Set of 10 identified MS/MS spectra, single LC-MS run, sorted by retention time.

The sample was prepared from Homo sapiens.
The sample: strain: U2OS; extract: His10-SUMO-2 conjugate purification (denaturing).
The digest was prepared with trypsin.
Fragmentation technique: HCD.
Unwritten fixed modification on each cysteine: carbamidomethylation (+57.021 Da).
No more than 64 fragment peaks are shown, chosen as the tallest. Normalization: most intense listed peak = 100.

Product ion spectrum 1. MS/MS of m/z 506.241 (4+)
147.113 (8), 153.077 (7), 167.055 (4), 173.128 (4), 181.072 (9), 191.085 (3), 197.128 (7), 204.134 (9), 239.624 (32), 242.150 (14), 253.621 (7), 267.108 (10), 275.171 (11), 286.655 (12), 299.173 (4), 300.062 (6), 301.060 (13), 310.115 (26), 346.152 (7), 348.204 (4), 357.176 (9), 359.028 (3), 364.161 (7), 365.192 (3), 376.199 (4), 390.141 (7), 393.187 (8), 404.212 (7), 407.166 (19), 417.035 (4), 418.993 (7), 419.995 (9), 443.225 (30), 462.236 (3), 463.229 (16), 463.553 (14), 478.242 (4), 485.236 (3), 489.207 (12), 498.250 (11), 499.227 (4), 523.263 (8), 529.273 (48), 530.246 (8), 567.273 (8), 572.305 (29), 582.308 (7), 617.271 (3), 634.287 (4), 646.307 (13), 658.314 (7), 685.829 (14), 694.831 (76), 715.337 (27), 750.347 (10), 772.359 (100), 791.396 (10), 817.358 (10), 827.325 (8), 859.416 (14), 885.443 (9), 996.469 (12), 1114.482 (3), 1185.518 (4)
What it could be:
1. (carb)-HEPVQPSAHHSAEPAEAGK [0.99]
Formula: C85H128N28O30
Monoisotopic mass: 2020.9351 Da
Protein: Methyl-CpG-binding protein 2 (MECP2, P51608)
Residues: 43-61
Order taken from the database: S7-A8, S11-E13, P14-A15
Ions assigned:
y1+: 147.113
y2+: 204.134
y3+: 275.171
y4+: 404.212
y6+: 572.305
y6++: 286.655
y9+: 859.416
y10+: 996.469
y11++: 567.273
y13++: 646.307
y14++: 694.831
y14+++: 463.553
b1+: 181.072
b2+: 310.115
b3+: 407.166
b4++: 253.621
b5+: 634.287
y14-H2O++: 685.829
y15-NH3++: 750.347
b5-NH3+: 617.271
b6-H2O++: 357.176
a1+: 153.077
int PSAH: 393.187
int PSAHH: 530.246

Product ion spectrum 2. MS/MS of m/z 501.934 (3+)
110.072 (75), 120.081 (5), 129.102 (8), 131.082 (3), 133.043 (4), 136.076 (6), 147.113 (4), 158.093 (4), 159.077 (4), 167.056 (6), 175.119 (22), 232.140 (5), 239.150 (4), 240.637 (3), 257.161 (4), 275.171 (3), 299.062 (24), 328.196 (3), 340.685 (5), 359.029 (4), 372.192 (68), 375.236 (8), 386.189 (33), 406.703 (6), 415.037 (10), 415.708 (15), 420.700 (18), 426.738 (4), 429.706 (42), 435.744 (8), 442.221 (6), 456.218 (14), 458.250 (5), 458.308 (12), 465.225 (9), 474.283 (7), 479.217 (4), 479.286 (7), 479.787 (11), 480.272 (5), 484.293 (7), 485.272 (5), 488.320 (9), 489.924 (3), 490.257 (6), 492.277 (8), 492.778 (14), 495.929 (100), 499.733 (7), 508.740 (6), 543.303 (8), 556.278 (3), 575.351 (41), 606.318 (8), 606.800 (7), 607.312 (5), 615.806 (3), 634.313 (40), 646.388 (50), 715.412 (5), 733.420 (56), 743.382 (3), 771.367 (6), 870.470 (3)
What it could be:
1. VRFACHSASLTVR [0.99]
Formula: C64H106N22O18S
Monoisotopic mass: 1502.7776 Da
Protein: Non-POU domain-containing octamer-binding protein (NONO, Q15233)
Residues: 141-153
Order taken from the database: V1-A4
Ions assigned:
y1+: 175.119
y3+: 375.236
y4+: 488.320
y5+: 575.351
y6+: 646.388
y7+: 733.420
y8++: 435.744
b4+: 474.283
b5+: 634.313
b6+: 771.367
b6++: 386.189
b7++: 429.706
b8++: 465.225
b9++: 508.740
b11++: 615.806
y1-NH3+: 158.093
y2-NH3+: 257.161
y7-H2O+: 715.412
y8-H2O++: 426.738
b2-NH3+: 239.150
b2-NH3++: 120.081
b7-H2O++: 420.700
b8-H2O++: 456.218
b9-H2O++: 499.733
b10-H2O++: 556.278
b11-H2O++: 606.800
a5+: 606.318
a6+: 743.382
prec-H2O+++: 495.929
int SA-CO: 131.082
int SA: 159.077
imm(H): 110.072
imm(C(cam)): 133.043

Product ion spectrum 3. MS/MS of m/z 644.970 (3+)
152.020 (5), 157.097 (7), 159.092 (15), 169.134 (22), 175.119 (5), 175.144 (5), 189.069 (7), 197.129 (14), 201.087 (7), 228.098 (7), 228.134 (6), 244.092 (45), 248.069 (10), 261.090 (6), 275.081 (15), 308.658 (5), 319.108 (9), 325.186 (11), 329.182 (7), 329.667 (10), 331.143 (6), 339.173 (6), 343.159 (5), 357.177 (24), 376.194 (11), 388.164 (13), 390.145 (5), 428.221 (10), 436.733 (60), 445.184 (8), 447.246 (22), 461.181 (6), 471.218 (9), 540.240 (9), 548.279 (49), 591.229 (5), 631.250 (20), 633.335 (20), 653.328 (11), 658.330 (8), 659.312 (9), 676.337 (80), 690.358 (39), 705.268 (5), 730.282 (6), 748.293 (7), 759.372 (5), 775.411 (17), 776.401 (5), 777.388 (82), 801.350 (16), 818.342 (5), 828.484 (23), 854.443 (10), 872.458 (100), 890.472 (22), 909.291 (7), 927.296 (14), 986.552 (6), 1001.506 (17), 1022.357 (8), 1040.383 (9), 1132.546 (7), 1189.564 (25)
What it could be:
1. (carb)-AELNCLGMEPVQTANSR [0.99]
Formula: C77H129N25O29S2
Monoisotopic mass: 1931.8829 Da
Protein: Chromodomain-helicase-DNA-binding protein 8 (CHD8, Q9HCK8)
Residues: 2374-2390
Order taken from the database: A1-E2, T13-A14, N15-S16
Ions assigned:
y1+: 175.119
y3+: 376.194
y5+: 548.279
y6+: 676.337
y7+: 775.411
y8+: 872.458
y8++: 436.733
y9+: 1001.506
y10+: 1132.546
y11+: 1189.564
b2+: 244.092
b3+: 357.177
b4+: 471.218
b5+: 631.250
b7+: 801.350
y6-H2O+: 658.330
y6-NH3+: 659.312
y6-H2O++: 329.667
y8-H2O+: 854.443
y8-NH3++: 428.221
a3+: 329.182
int PV-CO: 169.134
int GM: 189.069
int PV: 197.129
int LN: 228.134
int ME: 261.090
int NC: 275.081
int PVQ: 325.186
int CLG: 331.143
int LNC: 388.164
int NCLG: 445.184

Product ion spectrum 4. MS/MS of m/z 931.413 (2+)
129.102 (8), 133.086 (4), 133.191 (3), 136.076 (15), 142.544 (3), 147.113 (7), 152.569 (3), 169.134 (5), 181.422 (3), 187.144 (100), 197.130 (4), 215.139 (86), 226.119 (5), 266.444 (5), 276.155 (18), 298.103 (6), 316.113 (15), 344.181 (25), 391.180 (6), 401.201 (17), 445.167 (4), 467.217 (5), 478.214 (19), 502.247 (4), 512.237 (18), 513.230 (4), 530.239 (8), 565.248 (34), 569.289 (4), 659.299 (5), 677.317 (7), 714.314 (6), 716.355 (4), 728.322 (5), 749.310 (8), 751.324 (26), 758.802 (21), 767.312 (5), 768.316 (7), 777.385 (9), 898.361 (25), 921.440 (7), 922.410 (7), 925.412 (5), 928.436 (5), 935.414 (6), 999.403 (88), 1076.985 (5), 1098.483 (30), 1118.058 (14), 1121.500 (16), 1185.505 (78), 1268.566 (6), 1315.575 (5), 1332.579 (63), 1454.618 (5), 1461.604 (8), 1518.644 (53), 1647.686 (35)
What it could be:
1. TLEGEFSVTM(ox)WSSDEK [0.99]
Formula: C80H120N18O31S
Monoisotopic mass: 1860.8088 Da
Protein: Transcriptional repressor protein YY1 (YY1, P25490)
Residues: 214-229
Order taken from the database: T1-L2
Ions assigned:
y1+: 147.113
y2+: 276.155
y3+: 391.180
y4+: 478.214
y5+: 565.248
y6+: 751.324
y7+: 898.361
y8+: 999.403
y9+: 1098.483
y10+: 1185.505
y11+: 1332.579
y12+: 1461.604
y13+: 1518.644
y14+: 1647.686
b2+: 215.139
b3+: 344.181
b4+: 401.201
b5+: 530.239
b6+: 677.317
y1-H2O+: 129.102
y8-CH4SO+: 935.414
b2-H2O+: 197.130
b5-H2O+: 512.237
b6-H2O+: 659.299
a2+: 187.144
a5+: 502.247
prec-H2O++: 922.410
int EGE-H2O: 298.103
int EGE: 316.113

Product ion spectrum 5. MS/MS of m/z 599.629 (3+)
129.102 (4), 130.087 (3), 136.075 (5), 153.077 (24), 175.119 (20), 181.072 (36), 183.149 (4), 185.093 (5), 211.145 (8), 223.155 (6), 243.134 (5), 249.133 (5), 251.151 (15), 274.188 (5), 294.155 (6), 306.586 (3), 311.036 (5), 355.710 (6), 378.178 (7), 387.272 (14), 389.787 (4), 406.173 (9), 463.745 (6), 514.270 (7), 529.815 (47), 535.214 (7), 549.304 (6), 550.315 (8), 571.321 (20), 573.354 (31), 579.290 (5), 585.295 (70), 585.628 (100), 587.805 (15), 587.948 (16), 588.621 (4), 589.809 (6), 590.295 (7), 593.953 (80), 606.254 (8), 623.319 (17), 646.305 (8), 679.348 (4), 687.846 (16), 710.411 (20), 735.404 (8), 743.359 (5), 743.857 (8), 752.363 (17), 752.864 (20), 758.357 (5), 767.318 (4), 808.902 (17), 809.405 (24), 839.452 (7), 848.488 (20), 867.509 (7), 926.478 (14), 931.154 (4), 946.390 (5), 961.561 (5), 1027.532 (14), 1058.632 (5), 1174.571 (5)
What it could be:
1. (carb)-HLEEAFTSEHWLVR [0.99]
Formula: C81H117N23O24
Monoisotopic mass: 1795.8642 Da
Protein: Dolichyl-diphosphooligosaccharide--protein glycosyltransferase subunit STT3B (STT3B, Q8TCJ2)
Residues: 755-768
Order taken from the database: none
Ions assigned:
y1+: 175.119
y2+: 274.188
y3+: 387.272
y4+: 573.354
y5+: 710.411
y5++: 355.710
y6+: 839.452
y7+: 926.478
y7++: 463.745
y8+: 1027.532
y8++: 514.270
y9++: 587.805
y10++: 623.319
y11++: 687.846
y12++: 752.363
y13++: 808.902
b1+: 181.072
b2+: 294.155
y9-NH3++: 579.290
y12-H2O++: 743.359
y12-NH3++: 743.857
a1+: 153.077
prec-NH3+++: 593.953
int LE: 243.134
y12++ 13C: 752.864
y13++ 13C: 809.405

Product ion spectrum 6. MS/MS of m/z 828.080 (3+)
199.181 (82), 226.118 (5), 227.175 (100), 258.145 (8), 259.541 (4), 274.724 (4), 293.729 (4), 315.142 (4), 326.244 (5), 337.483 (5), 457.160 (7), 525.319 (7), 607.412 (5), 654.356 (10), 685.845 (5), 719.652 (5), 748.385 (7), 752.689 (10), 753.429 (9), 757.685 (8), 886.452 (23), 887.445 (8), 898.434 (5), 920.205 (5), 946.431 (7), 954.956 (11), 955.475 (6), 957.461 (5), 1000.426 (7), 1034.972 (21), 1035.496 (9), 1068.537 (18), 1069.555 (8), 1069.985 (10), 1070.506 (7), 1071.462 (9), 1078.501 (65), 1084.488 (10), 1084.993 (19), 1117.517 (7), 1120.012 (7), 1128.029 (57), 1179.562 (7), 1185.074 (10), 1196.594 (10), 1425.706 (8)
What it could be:
1. ILVSCNNQQDLQEWVEHLQK as its M+1 isotope [0.90]
Formula: C107H169N31O35S
Monoisotopic mass: 2480.2118 Da
Protein: Rho guanine nucleotide exchange factor 7 (ARHGEF7, Q14155)
Residues: 556-575
Order taken from the database: N6-L11, E13-W14, H17-K20
Ions assigned:
y4+: 525.319
y5+: 654.356
y6+: 753.429
y8+: 1068.537
y9+: 1196.594
y15++: 954.956
y16++: 1034.972
y17++: 1078.501
y18++: 1128.029
b2+: 227.175
b3+: 326.244
y2-NH3+: 258.145
y9-NH3+: 1179.562
y17-NH3++: 1069.985
a2+: 199.181

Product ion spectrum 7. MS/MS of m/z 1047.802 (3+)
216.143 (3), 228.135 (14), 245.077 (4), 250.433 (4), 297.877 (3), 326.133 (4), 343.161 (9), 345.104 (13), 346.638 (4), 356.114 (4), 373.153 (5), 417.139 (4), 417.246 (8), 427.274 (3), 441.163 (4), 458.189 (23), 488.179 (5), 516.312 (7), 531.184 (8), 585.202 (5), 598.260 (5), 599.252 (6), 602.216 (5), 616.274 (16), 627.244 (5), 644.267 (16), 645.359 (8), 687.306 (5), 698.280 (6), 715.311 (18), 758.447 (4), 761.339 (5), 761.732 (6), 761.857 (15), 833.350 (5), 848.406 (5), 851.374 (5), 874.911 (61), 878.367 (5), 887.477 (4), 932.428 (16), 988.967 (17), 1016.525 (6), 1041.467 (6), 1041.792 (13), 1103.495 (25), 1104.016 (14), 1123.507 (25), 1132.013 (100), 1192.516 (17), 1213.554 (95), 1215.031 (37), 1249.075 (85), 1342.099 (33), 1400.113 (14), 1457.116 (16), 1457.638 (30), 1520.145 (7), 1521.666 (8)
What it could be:
1. LNDDWAYGNDLDARPWDFQAEECALR as its M+1 isotope [0.90]
Formula: C137H194N38O46S
Monoisotopic mass: 3139.3730 Da
Protein: Striatin-interacting protein 1 (STRIP1, Q5VSL9)
Residues: 747-772
Order taken from the database: L1-N2, N9-D10, A13-R14, P15-D17, F18-Q19, A20-R26
Ions assigned:
y7+: 848.406
y9+: 1123.507
y12+: 1521.666
y12++: 761.339
y14++: 874.911
y15++: 932.428
y16++: 988.967
y18++: 1103.495
y19++: 1132.013
y20++: 1213.554
y21++: 1249.075
y22++: 1342.099
y24++: 1457.116
b2+: 228.135
b3+: 343.161
b4+: 458.189
b5+: 644.267
b6+: 715.311
b7+: 878.367
b3-NH3+: 326.133
b4-NH3+: 441.163
b5-NH3+: 627.244
b6-NH3+: 698.280
a5+: 616.274
a6+: 687.306
prec-H2O+++: 1041.467
prec-NH3+++: 1041.792
int NDD: 345.104
int DWA: 373.153
int DDW: 417.139
int DDWA: 488.179
int NDDW: 531.184

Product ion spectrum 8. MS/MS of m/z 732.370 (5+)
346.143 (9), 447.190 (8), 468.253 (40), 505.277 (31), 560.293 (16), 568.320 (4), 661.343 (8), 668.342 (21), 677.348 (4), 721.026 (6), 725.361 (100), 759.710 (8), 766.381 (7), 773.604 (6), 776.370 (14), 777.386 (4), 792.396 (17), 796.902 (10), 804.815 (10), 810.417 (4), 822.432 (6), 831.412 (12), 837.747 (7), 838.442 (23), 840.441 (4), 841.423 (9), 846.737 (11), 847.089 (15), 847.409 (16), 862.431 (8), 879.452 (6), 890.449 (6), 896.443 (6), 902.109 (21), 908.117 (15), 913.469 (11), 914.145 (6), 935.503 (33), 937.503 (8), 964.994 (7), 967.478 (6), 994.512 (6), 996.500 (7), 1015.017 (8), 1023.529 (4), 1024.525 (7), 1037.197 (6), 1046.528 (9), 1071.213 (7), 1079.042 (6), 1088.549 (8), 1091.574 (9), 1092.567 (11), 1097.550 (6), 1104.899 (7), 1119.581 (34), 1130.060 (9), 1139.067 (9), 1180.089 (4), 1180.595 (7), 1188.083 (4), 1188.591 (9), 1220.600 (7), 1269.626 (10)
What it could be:
1. VDMTTEEIDALVHREIISHNAYPSPLGYGGFPK as its M+1 isotope [0.90]
Formula: C164H250N42O51S
Monoisotopic mass: 3655.7981 Da
Protein: Methionine aminopeptidase 1D, mitochondrial (METAP1D, Q6UB28)
Residues: 117-149
Order taken from the database: V1-M3, E6-I8, D9-N20, P23-S24, G29-K33
Ions assigned:
y5+: 505.277
y6+: 668.342
y7+: 725.361
y8+: 838.442
y9+: 935.503
y9++: 468.253
y11+: 1119.581
y11++: 560.293
y13++: 677.348
y25+++: 913.469
y28+++: 1037.197
b3+: 346.143
b4+: 447.190
b21++: 1188.083
b21+++: 792.396
b22++: 1269.626
b22+++: 846.737
b24+++: 908.117
y19-H2O++: 1015.017
b14-H2O++: 796.902
b21++ 13C: 1188.591

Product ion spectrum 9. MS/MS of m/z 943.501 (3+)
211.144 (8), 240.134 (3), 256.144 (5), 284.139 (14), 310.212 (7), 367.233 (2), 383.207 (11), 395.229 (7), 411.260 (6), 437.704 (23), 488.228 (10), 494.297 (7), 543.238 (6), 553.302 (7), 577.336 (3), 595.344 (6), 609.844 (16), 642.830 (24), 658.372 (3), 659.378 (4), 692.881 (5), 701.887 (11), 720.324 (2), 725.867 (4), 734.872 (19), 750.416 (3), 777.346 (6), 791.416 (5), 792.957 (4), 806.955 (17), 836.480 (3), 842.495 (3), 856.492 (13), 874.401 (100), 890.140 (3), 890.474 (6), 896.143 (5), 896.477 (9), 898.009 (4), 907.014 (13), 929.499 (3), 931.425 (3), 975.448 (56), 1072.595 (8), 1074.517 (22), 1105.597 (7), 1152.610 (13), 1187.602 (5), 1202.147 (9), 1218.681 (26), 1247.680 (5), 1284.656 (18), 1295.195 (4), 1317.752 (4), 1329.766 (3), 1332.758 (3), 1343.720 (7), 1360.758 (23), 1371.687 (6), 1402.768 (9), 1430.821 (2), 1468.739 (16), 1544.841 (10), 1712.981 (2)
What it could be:
1. (carb)-VPWVCPRPLVLPSPLVTPGSNSQER [0.99]
Formula: C126H202N36O36S
Monoisotopic mass: 2827.4803 Da
Protein: Serine/threonine-protein phosphatase 1 regulatory subunit 10 (PPP1R10, Q96QC0)
Residues: 459-483
Order taken from the database: P6-V10, S20-R25
Ions assigned:
y6+: 720.324
y7+: 777.346
y8+: 874.401
y8++: 437.704
y9+: 975.448
y9++: 488.228
y10+: 1074.517
y11+: 1187.602
y12+: 1284.656
y12++: 642.830
y13+: 1371.687
y14+: 1468.739
y14++: 734.872
y15++: 791.416
y20++: 1072.595
y21++: 1152.610
y22++: 1202.147
y23++: 1295.195
y24++: 1343.720
y24+++: 896.143
b2+: 240.134
b10+: 1247.680
b11+: 1360.758
b13+: 1544.841
y14-H2O++: 725.867
a11+: 1332.758
int PL: 211.144
int PW-CO: 256.144
int PW: 284.139
int PLV: 310.212
int PWV: 383.207
int LPSP: 395.229
int PLVT: 411.260
int PSPLV: 494.297
int PWVC: 543.238
int PSPLVT: 595.344
y24+++ 13C: 896.477

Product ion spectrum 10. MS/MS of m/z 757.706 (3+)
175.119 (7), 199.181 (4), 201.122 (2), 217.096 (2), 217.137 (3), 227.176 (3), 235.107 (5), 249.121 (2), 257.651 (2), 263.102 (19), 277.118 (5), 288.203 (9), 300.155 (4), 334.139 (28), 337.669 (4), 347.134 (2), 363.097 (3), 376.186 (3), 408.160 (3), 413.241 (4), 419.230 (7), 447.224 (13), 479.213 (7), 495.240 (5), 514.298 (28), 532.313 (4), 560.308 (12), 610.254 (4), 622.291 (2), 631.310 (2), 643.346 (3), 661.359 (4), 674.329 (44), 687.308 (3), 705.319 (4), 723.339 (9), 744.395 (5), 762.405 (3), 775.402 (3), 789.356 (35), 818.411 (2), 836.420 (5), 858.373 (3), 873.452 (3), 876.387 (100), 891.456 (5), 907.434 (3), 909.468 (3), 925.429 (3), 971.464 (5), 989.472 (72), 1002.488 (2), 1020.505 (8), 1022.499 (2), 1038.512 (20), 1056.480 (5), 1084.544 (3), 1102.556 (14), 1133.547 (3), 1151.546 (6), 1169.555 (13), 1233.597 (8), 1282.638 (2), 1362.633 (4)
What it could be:
1. FDALITTFEMILSDCPELR [0.99]
Formula: C101H159N23O32S2
Monoisotopic mass: 2270.0963 Da
Protein: Chromodomain-helicase-DNA-binding protein 8 (CHD8, Q9HCK8)
Residues: 920-938
Order taken from the database: F1-D2, P16-E17
Ions assigned:
y1+: 175.119
y2+: 288.203
y4+: 514.298
y4++: 257.651
y5+: 674.329
y5++: 337.669
y6+: 789.356
y7+: 876.387
y8+: 989.472
y8++: 495.240
y9+: 1102.556
y10+: 1233.597
y11+: 1362.633
b2+: 263.102
b3+: 334.139
b4+: 447.224
b5+: 560.308
b6+: 661.359
b7+: 762.405
b8+: 909.468
b9+: 1038.512
b10+: 1169.555
b11+: 1282.638
y7-H2O+: 858.373
y8-H2O+: 971.464
y9-H2O+: 1084.544
b6-H2O+: 643.346
b7-H2O+: 744.395
b8-H2O+: 891.456
b9-H2O+: 1020.505
b10-H2O+: 1151.546
a2+: 235.107
a4+: 419.230
a5+: 532.313
int LI-CO: 199.181
int LS: 201.122
int LI: 227.176
int TF: 249.121
int FE: 277.118
int DAL: 300.155
int SDC: 363.097
int FEM: 408.160
int DALI: 413.241
int TTFE: 479.213